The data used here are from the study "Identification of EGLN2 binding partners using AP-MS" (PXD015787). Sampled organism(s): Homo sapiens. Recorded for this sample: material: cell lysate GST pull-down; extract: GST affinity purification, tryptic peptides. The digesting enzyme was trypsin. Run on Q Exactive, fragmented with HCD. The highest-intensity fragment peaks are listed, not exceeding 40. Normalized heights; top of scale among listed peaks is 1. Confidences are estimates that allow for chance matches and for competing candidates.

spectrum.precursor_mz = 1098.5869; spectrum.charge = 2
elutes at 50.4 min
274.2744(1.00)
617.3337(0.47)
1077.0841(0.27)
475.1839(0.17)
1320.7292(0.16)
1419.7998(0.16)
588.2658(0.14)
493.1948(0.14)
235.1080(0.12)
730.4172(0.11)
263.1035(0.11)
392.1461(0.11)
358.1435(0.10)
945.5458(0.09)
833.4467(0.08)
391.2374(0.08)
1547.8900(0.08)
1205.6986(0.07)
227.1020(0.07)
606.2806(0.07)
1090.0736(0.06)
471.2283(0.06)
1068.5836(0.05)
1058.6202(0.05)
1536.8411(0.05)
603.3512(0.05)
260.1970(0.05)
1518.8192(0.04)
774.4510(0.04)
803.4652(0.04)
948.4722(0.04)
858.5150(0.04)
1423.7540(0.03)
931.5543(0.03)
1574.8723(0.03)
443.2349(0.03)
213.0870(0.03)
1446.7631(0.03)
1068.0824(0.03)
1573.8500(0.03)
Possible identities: no reliable match